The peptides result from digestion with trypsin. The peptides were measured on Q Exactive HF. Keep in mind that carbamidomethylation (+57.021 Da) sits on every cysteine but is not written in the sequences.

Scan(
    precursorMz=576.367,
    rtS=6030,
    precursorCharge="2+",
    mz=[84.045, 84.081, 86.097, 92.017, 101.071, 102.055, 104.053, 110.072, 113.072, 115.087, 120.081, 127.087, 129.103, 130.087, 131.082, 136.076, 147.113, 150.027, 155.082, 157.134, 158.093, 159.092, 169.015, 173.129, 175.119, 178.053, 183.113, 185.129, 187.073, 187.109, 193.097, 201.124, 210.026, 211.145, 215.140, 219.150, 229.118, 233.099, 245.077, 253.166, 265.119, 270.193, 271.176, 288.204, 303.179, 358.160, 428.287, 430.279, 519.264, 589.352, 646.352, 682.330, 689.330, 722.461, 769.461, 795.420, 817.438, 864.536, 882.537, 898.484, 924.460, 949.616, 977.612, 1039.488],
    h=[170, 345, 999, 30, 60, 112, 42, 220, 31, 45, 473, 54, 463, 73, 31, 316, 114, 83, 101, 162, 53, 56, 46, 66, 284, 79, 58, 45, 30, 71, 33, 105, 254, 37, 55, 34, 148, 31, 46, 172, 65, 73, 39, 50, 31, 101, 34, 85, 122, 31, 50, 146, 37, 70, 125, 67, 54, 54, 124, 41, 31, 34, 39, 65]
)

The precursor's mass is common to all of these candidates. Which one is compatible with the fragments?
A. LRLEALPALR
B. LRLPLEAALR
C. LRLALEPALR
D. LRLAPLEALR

Candidate B. The counts of b and y ions that match are 7 for A, 9 for B, 7 for C and 7 for D.

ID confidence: near certain
Assigned peaks:
84.045,imm E-H2O
86.097,imm L/I
102.055,imm E
158.093,y1-NH3
175.119,y1
253.166,b2-NH3
270.193,b2
271.176,y2-NH3
288.204,y2
430.279,y4
722.461,b6
769.461,y7
864.536,b8
882.537,y8
949.616,a9
977.612,b9